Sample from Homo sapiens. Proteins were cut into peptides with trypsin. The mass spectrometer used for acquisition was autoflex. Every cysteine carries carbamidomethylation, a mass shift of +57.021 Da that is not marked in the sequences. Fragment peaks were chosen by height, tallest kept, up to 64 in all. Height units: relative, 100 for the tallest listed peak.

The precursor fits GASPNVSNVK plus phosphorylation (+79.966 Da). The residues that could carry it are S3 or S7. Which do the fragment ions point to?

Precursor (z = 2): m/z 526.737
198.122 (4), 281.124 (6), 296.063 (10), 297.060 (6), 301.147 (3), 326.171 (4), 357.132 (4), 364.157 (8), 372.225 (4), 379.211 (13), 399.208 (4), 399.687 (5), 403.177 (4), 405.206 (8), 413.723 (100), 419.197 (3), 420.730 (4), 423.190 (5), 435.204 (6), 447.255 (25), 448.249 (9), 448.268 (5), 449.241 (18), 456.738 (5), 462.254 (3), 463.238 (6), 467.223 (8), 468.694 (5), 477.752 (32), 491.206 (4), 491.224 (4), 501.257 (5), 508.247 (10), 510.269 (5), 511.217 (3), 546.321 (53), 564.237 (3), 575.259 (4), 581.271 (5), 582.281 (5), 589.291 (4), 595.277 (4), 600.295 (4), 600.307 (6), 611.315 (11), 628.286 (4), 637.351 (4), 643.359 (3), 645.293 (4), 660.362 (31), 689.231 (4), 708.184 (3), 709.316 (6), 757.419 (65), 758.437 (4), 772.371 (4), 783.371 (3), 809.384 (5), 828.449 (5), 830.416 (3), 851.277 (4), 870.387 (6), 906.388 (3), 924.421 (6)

Localization to S3 is in line with y5+ at 546.321, y6+ at 660.362 and y7+ at 757.419; localization to S7 is not. Assigned site S3: GAS(+79.97)PNVSNVK.

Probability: 99%
Matched peaks: {"b3+": 296.063, "internal NVS": 301.147, "y7++": 379.211, "y8-H3PO4++": 413.723, "y4+": 447.255, "y9-H3PO4++": 449.241, "p-H3PO4++": 477.752, "b6-H3PO4+": 508.247, "y5+": 546.321, "b7-H3PO4+": 595.277, "internal PNVSNV": 611.315, "y6+": 660.362, "b8-H3PO4+": 709.316, "y7+": 757.419, "y8+": 924.421}